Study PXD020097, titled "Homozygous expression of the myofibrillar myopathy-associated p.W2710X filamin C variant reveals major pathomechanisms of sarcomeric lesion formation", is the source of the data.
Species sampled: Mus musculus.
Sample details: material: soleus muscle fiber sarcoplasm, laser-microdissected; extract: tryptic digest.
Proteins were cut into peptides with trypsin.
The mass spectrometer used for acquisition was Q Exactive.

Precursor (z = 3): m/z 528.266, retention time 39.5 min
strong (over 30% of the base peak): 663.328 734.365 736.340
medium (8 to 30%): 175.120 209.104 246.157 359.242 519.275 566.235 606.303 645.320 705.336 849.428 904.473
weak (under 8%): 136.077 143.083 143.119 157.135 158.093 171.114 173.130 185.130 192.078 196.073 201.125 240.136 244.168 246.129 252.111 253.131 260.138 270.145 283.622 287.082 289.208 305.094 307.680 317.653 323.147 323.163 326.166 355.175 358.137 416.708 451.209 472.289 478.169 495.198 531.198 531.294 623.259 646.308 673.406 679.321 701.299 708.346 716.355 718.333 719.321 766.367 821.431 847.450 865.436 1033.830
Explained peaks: y6 = 663.328, y7 = 734.365, b7 = 736.340, b5 = 566.235, y1 = 175.120, y3 = 359.242, b2 = 209.104, y5 = 606.303, y4 = 519.275, y6-H2O = 645.320, y9 = 904.473, y2 = 246.157, b8 = 849.428, y7-H2O = 716.355, int LG-CO = 143.119, b7-NH3 = 719.321, b7-H2O = 718.333, b6 = 679.321, a8 = 821.431, y6-H2O^2 = 323.163, int HN = 252.111, a7 = 708.346, int LA-CO = 157.135, b3 = 323.147, y8 = 847.450, b4 = 451.209, y6-NH3 = 646.308, int LG = 171.114, int GSC[Carbamidomethyl]-H2O = 287.082, y1-NH3 = 158.093, int HNQD = 495.198, int GSC[Carbamidomethyl] = 305.094, int NQD = 358.137, b8-NH3^2 = 416.708, b5^2 = 283.622, y4^2 = 260.138, int LA = 185.130
Assignment: AHNQDLGLAGSC[Carbamidomethyl]LAR
Conf.: confident, 99%
PTMs: carbamidomethylation on C12
Calculated mass: 1581.7682 Da
Matched intensity: 85%
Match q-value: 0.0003
Organism: Mus musculus
Precursor neutral mass: 1581.776 Da
Order not fixed by the main ion series: A1-H2